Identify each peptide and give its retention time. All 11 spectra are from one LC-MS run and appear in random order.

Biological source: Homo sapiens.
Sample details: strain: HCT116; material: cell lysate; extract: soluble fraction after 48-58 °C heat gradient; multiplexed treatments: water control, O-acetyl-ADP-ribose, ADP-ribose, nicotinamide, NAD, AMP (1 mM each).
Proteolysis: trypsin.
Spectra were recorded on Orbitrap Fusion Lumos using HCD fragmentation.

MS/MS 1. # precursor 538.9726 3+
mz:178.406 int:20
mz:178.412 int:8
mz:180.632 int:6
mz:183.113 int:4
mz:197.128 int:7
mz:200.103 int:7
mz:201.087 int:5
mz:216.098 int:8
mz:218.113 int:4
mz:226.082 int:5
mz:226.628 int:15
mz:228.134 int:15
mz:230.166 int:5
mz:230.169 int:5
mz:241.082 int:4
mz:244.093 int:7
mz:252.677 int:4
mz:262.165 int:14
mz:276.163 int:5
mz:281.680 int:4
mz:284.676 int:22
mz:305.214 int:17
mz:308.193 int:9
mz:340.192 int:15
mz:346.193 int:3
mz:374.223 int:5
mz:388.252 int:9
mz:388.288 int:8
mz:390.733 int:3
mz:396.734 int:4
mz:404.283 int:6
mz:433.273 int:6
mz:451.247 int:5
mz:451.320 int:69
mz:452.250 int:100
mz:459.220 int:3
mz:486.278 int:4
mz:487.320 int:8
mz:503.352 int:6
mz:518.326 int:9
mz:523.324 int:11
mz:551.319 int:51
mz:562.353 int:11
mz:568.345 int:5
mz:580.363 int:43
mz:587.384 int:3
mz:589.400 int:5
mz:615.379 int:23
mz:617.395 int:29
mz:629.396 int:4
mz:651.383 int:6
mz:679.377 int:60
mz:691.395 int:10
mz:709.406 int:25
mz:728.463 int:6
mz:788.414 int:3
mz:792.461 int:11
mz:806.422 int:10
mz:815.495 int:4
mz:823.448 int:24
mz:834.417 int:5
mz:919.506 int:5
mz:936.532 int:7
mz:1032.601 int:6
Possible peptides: {"[TMTpro]-M[Oxidation]VQLNEEK[TMTpro]": "confident"}
Matched peaks: 216.098 [internal-NE-CO], 226.082 [internal-NE-H2O], 228.134 [internal-VQ], 244.093 [internal-NE], 281.680 [y2-H2O^2+], 305.214 [whole tag], 451.320 [y1], 452.250 [b1], 487.320 [b2-CH4SO], 523.324 [a2], 551.319 [b2], 562.353 [y2-H2O], 580.363 [y2], 615.379 [b3-CH4SO], 651.383 [a3], 679.377 [b3], 691.395 [y3-H2O], 709.406 [y3], 728.463 [b4-CH4SO], 792.461 [b4], 806.422 [y4-NH3], 823.448 [y4], 919.506 [y5-NH3], 936.532 [y5]
Eluted at 18.0 min

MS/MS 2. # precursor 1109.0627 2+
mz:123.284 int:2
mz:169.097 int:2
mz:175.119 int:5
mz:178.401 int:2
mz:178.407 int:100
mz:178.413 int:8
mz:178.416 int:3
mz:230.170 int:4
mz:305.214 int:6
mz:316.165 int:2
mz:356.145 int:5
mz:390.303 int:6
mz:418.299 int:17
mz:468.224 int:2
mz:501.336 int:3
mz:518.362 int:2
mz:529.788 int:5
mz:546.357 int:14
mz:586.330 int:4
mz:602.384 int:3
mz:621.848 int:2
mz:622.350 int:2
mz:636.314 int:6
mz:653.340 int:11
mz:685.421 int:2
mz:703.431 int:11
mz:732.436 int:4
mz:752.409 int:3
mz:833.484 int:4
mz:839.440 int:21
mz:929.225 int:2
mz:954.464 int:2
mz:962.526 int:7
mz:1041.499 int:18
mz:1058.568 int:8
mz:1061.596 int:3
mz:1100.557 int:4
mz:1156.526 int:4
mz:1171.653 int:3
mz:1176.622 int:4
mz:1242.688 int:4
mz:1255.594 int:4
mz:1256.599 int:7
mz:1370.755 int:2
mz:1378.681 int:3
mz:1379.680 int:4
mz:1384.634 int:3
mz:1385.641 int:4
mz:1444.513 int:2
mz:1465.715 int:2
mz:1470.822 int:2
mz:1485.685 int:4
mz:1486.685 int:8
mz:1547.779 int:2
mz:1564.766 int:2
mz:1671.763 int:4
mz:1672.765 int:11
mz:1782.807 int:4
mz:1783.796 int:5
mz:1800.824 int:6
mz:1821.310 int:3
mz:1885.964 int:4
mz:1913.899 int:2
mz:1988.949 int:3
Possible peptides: {"[TMTpro]-LQWTEVDSDSVPAFYR": "confident"}
Matched peaks: 169.097 [internal-PA], 175.119 [y1], 305.214 [whole tag], 316.165 [internal-PAF], 390.303 [a1], 418.299 [b1], 468.224 [y3-NH3], 518.362 [a2], 546.357 [b2], 636.314 [y5-NH3], 653.340 [y5], 732.436 [b3], 752.409 [y6], 833.484 [b4], 839.440 [y7], 954.464 [y8], 962.526 [b5], 1041.499 [y9], 1061.596 [b6], 1100.557 [precursor-NH3^2+], 1156.526 [y10], 1176.622 [b7], 1255.594 [y11], 1378.681 [b9], 1379.680 [b9 isotope], 1384.634 [y12], 1385.641 [y12 isotope], 1465.715 [b10], 1485.685 [y13], 1671.763 [y14], 1782.807 [y15-NH3], 1783.796 [y15-NH3 isotope]
Eluted at 75.7 min

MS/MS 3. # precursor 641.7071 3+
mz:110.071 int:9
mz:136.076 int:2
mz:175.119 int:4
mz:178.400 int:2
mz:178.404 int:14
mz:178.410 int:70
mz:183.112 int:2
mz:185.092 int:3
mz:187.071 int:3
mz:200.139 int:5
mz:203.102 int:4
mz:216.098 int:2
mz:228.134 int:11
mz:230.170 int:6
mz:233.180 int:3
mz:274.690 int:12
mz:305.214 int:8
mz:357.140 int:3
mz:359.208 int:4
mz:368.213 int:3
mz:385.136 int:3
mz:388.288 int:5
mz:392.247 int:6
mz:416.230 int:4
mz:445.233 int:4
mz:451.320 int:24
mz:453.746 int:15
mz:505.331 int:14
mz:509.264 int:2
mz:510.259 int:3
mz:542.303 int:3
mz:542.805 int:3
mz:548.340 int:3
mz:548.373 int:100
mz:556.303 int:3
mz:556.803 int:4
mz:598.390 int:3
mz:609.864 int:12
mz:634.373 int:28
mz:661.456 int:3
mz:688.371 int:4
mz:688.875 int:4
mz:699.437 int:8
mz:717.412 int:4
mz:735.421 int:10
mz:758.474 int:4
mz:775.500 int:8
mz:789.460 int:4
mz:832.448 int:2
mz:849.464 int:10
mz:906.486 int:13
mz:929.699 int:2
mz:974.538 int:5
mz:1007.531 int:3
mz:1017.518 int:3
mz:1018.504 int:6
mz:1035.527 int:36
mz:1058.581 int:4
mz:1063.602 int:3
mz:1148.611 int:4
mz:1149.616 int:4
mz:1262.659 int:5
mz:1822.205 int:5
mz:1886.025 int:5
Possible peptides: {"[TMTpro]-SLETNGEINLPK[TMTpro]": "confident"}
Matched peaks: 187.071 [internal-GE], 200.139 [internal-IN-CO], 216.098 [internal-TN], 228.134 [internal-IN], 274.690 [y2^2+], 305.214 [whole tag], 392.247 [b1], 451.320 [y1], 505.331 [b2], 548.373 [y2], 634.373 [b3], 661.456 [y3], 717.412 [b4-H2O], 735.421 [b4], 758.474 [y4-NH3], 775.500 [y4], 849.464 [b5], 906.486 [b6], 1007.531 [a7], 1017.518 [b7-H2O], 1018.504 [b7-NH3], 1035.527 [b7], 1148.611 [b8], 1149.616 [b8 isotope], 1262.659 [b9]
Eluted at 48.3 min

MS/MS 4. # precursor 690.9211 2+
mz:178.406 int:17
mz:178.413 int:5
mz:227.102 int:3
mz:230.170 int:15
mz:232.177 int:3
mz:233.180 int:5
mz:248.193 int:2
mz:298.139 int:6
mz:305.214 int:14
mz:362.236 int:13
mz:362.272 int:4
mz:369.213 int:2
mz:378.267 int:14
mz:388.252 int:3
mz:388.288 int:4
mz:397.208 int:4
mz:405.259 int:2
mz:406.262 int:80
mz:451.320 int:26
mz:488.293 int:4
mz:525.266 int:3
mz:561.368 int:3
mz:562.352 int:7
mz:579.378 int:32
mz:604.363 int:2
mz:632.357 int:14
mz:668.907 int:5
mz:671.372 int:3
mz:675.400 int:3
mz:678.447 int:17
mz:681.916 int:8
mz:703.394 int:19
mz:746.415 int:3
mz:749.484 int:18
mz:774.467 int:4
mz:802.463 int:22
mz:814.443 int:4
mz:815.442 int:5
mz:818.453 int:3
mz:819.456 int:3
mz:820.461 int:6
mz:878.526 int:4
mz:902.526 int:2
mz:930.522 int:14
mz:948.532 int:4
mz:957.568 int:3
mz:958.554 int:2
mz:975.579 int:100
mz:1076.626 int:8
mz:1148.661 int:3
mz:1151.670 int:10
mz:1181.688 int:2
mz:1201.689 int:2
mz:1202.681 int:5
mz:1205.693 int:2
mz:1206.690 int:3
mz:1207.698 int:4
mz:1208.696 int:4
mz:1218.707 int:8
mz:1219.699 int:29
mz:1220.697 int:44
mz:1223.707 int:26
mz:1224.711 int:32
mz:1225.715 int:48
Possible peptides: {"[TMTpro]-TPEAVQK[TMTpro]": "confident"}
Matched peaks: 227.102 [internal-PE], 298.139 [internal-PEA], 305.214 [whole tag], 378.267 [a1], 397.208 [internal-PEAV], 406.262 [b1], 451.320 [y1], 488.293 [y6^2+], 525.266 [internal-PEAVQ], 561.368 [y2-H2O], 562.352 [y2-NH3], 579.378 [y2], 604.363 [a3], 632.357 [b3], 675.400 [a4], 678.447 [y3], 681.916 [precursor-H2O^2+], 703.394 [b4], 749.484 [y4], 774.467 [a5], 802.463 [b5], 878.526 [y5], 902.526 [a6], 930.522 [b6], 957.568 [y6-H2O], 958.554 [y6-NH3], 975.579 [y6]
Eluted at 12.0 min

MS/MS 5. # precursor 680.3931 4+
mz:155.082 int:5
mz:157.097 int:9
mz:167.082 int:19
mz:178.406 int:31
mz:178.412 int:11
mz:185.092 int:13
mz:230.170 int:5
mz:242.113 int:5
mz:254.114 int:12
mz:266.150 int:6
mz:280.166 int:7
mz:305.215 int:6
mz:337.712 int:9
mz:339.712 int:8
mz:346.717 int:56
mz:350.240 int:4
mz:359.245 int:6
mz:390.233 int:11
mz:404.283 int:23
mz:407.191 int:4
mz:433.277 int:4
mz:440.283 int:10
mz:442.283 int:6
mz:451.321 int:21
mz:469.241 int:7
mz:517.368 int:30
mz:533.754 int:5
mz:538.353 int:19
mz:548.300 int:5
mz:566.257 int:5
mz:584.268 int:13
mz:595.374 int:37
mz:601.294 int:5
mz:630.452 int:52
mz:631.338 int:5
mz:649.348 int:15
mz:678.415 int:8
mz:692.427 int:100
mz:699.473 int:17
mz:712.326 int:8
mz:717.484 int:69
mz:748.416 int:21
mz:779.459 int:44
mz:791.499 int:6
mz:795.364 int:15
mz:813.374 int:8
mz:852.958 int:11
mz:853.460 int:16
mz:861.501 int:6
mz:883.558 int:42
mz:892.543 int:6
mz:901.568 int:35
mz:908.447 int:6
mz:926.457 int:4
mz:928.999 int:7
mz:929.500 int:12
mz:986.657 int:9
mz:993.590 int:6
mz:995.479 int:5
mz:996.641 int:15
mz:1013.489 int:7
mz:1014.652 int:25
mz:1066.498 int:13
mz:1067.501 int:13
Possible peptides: {"[TMTpro]-VLLSPSIPSVGQDQTLSPGSK[TMTpro]": "confident"}
Matched peaks: 155.082 [internal-PG], 157.097 [internal-VG], 167.082 [internal-SP-H2O], 185.092 [internal-SP], 242.113 [internal-SPG], 305.215 [whole tag], 337.712 [y4-H2O^2+], 346.717 [y4^2+], 390.233 [y5^2+], 404.283 [b1], 451.321 [y1], 469.241 [internal-PSVGQ], 517.368 [b2], 538.353 [y2], 584.268 [internal-PSVGQD], 595.374 [y3], 630.452 [b3], 692.427 [y4], 699.473 [b4-H2O], 717.484 [b4], 779.459 [y5], 852.958 [y14^2+], 853.460 [y14^2+ isotope], 883.558 [b6-H2O], 892.543 [y6], 901.568 [b6], 986.657 [a7], 993.590 [y7], 996.641 [b7-H2O], 1014.652 [b7]
Eluted at 80.0 min

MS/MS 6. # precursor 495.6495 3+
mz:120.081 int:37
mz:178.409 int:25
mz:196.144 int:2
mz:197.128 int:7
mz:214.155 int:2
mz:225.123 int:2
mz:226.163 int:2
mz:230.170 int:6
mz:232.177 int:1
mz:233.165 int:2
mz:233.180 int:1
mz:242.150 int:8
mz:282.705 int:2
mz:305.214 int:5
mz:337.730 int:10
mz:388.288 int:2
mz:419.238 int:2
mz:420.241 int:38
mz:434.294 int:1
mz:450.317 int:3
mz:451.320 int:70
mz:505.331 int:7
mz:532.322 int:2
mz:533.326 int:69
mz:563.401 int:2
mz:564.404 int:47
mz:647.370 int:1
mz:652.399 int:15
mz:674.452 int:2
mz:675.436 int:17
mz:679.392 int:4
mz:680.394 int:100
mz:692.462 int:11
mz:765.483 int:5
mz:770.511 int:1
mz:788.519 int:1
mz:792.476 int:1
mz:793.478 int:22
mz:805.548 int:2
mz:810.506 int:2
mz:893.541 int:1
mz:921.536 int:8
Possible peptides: {"[TMTpro]-DIFLQLK[TMTpro]": "confident"}
Matched peaks: 120.081 [imm. F], 214.155 [internal-LQ-CO], 226.163 [y1^2+], 242.150 [internal-LQ], 282.705 [y2^2+], 305.214 [whole tag], 420.241 [b1], 434.294 [y1-NH3], 451.320 [y1], 505.331 [a2], 533.326 [b2], 564.404 [y2], 652.399 [a3], 674.452 [y3-H2O], 675.436 [y3-NH3], 680.394 [b3], 692.462 [y3], 765.483 [a4], 788.519 [y4-NH3], 793.478 [b4], 805.548 [y4], 893.541 [a5], 921.536 [b5]
Eluted at 77.2 min

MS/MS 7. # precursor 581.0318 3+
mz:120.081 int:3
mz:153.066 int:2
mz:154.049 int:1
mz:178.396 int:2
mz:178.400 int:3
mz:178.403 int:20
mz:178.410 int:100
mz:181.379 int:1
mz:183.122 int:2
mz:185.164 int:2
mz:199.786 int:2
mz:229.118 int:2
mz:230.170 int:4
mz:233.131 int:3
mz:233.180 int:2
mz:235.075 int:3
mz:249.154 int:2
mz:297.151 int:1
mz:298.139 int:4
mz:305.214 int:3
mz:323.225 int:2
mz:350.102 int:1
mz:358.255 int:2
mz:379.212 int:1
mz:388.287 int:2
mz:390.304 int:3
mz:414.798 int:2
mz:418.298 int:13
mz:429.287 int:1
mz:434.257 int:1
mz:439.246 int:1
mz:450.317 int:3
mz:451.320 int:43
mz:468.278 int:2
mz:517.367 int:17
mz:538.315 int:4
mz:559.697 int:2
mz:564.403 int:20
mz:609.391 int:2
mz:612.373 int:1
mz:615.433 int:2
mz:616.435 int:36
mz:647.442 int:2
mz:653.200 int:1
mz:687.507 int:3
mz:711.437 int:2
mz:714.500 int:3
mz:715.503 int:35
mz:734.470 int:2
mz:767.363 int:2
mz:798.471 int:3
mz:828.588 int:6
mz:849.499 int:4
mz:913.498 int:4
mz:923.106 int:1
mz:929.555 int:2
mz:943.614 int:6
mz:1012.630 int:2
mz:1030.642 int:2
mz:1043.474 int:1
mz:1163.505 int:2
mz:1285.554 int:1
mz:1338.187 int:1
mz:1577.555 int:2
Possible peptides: {"[TMTpro]-IVVVLDSM[Oxidation]IK[TMTpro]": "confident"}
Matched peaks: 229.118 [internal-LD], 235.075 [internal-SM[Oxidation]], 305.214 [whole tag], 350.102 [internal-DSM[Oxidation]], 390.304 [a1], 418.298 [b1], 451.320 [y1], 517.367 [b2], 559.697 [precursor-CH4SO^3+], 564.403 [y2], 616.435 [b3], 647.442 [y3-CH4SO], 687.507 [a4], 711.437 [y3], 715.503 [b4], 734.470 [y4-CH4SO], 798.471 [y4], 828.588 [b5], 849.499 [y5-CH4SO], 913.498 [y5], 943.614 [b6], 1012.630 [b7-H2O], 1030.642 [b7]
Eluted at 83.9 min

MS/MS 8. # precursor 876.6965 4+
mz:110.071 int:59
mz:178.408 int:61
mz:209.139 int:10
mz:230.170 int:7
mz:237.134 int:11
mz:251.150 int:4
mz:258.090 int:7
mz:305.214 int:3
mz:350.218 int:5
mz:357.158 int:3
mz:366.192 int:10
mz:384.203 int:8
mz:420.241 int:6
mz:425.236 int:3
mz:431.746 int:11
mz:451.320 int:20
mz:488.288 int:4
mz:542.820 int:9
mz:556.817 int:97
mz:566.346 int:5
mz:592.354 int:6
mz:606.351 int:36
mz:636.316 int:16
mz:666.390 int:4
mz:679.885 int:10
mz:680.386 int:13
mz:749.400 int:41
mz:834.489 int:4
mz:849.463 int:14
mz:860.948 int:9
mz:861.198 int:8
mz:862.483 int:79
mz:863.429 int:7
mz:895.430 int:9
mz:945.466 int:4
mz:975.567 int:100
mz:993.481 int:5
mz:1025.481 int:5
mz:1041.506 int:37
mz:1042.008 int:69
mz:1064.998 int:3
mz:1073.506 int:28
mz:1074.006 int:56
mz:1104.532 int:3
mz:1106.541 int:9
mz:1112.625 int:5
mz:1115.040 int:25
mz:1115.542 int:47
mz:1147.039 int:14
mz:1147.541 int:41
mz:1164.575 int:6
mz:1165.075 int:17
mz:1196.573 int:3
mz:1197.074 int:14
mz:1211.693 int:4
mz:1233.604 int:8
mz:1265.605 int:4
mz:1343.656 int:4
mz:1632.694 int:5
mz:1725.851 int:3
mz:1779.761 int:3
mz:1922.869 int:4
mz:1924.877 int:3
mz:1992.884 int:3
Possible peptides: {"[TMTpro]-DSELLIHVFPC[Carbamidomethyl]VPERPGM[Oxidation]PC[Carbamidomethyl]PGEDK[TMTpro]": "confident"}
Matched peaks: 110.071 [imm. H], 209.139 [internal-HV-CO], 237.134 [internal-HV], 251.150 [internal-IH], 258.090 [internal-PC[Carbamidomethyl]], 305.214 [whole tag], 350.218 [internal-IHV], 357.158 [internal-PC[Carbamidomethyl]V], 384.203 [internal-HVF], 420.241 [b1], 425.236 [y5^2+], 451.320 [y1], 556.817 [b7^2+], 566.346 [y2], 606.351 [b8^2+], 636.316 [b3], 679.885 [b9^2+], 680.386 [b9^2+ isotope], 749.400 [b4], 834.489 [a5], 849.463 [y5], 862.483 [b5], 863.429 [y13-CH4SO^2+], 895.430 [y13^2+], 975.567 [b6], 1041.506 [y16-CH4SO^2+], 1042.008 [y16-CH4SO^2+ isotope], 1064.998 [y16-NH3^2+], 1073.506 [y16^2+], 1074.006 [y16^2+ isotope], 1106.541 [y7], 1112.625 [b7], 1115.040 [y17-CH4SO^2+], 1115.542 [y17-CH4SO^2+ isotope], 1147.039 [y17^2+], 1164.575 [y18-CH4SO^2+], 1196.573 [y18^2+], 1211.693 [b8], 1343.656 [y10-CH4SO], 1725.851 [y13-CH4SO]
Eluted at 69.7 min

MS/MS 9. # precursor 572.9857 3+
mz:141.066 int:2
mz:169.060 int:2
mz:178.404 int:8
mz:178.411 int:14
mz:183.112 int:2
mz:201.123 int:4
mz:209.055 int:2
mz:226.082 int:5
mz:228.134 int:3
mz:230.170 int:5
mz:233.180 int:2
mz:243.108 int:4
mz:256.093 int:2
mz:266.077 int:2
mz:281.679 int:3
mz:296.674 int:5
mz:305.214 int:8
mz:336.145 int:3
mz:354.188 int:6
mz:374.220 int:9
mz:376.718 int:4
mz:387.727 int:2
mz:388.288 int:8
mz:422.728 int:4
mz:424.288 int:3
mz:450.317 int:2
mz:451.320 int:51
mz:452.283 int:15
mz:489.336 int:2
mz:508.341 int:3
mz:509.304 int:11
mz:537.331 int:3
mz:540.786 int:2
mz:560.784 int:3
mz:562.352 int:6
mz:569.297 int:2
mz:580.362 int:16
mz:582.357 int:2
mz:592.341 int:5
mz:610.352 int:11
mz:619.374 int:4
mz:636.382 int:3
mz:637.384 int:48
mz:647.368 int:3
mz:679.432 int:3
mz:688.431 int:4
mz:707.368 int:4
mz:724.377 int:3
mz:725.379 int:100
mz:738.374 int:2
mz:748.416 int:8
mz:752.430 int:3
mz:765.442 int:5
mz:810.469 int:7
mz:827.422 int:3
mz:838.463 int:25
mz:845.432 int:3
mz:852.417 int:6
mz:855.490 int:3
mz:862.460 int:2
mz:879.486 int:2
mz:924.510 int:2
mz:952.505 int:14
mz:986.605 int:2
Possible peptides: {"[TMTpro]-FGTDLNQGEK[TMTpro]": "confident"}
Matched peaks: 228.134 [internal-LN], 243.108 [internal-NQ], 281.679 [y2-H2O^2+], 305.214 [whole tag], 374.220 [y4-H2O^2+], 424.288 [a1], 451.320 [y1], 452.283 [b1], 509.304 [b2], 562.352 [y2-H2O], 580.362 [y2], 582.357 [a3], 592.341 [b3-H2O], 610.352 [b3], 619.374 [y3-H2O], 637.384 [y3], 707.368 [b4-H2O], 725.379 [b4], 748.416 [y4-NH3], 765.442 [y4], 810.469 [a5], 838.463 [b5], 862.460 [y5-NH3], 879.486 [y5], 924.510 [a6], 952.505 [b6]
Eluted at 28.6 min

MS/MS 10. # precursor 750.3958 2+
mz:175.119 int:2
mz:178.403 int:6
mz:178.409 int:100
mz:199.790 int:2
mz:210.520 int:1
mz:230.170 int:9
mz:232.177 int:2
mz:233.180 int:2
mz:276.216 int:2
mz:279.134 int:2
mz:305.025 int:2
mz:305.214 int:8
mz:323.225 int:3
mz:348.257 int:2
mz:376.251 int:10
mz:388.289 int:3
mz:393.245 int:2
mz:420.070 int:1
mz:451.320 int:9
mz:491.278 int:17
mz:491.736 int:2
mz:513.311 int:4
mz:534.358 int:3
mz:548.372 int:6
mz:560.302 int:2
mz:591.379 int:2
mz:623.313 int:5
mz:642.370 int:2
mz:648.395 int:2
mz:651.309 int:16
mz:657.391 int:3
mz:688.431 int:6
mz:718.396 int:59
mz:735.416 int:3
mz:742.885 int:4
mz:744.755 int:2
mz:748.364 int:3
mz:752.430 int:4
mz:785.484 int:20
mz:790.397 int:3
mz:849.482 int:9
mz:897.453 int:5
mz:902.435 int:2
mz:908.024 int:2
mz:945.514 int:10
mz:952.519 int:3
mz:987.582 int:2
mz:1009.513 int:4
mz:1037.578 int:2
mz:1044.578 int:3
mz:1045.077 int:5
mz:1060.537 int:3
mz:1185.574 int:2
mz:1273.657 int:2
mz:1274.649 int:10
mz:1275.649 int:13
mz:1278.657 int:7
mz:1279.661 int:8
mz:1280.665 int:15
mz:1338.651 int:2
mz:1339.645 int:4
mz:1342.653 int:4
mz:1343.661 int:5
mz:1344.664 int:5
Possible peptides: {"[TMTpro]-ADC[Carbamidomethyl]PPGM[Oxidation]K[TMTpro]": "confident"}
Matched peaks: 305.214 [whole tag], 348.257 [a1], 376.251 [b1], 451.320 [y1], 491.278 [b2], 534.358 [y2-CH4SO], 591.379 [y3-CH4SO], 623.313 [a3], 651.309 [b3], 688.431 [y4-CH4SO], 718.396 [precursor-CH4SO^2+], 748.364 [b4], 752.430 [y4], 785.484 [y5-CH4SO], 849.482 [y5], 902.435 [b6], 945.514 [y6-CH4SO], 1009.513 [y6], 1060.537 [y7-CH4SO]
Eluted at 10.5 min

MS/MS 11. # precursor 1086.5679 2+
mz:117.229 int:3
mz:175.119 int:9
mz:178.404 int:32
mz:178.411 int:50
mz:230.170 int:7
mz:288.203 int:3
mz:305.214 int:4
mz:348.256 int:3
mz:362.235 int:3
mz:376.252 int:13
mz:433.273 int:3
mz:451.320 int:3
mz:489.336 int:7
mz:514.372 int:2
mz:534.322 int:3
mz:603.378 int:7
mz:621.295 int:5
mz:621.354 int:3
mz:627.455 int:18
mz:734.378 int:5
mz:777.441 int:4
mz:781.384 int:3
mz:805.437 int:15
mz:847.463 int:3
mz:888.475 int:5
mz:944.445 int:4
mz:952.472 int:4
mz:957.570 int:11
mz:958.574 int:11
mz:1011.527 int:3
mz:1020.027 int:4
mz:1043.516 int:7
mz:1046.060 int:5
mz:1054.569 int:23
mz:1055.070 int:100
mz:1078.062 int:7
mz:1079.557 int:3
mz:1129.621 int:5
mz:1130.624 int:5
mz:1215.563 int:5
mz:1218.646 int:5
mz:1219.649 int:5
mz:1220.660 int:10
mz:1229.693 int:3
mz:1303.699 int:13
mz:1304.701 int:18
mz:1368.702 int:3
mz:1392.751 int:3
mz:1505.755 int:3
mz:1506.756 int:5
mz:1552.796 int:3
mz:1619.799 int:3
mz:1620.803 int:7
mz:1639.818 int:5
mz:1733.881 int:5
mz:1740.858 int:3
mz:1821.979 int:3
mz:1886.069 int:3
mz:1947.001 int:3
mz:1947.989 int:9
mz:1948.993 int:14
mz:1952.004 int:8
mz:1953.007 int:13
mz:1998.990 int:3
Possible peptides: {"[TMTpro]-ALNSDM[Oxidation]PLYILSSSQGR": "confident"}
Matched peaks: 175.119 [y1], 305.214 [whole tag], 348.256 [a1], 376.252 [b1], 489.336 [b2], 603.378 [b3], 621.295 [y6], 734.378 [y7], 777.441 [a5], 805.437 [b5], 847.463 [y8], 888.475 [b6-CH4SO], 952.472 [b6], 1054.569 [precursor-CH4SO^2+], 1078.062 [precursor-NH3^2+], 1220.660 [y11], 1303.699 [y12-CH4SO], 1304.701 [y12-CH4SO isotope], 1505.755 [y14-CH4SO], 1506.756 [y14-CH4SO isotope], 1619.799 [y15-CH4SO]
Eluted at 64.1 min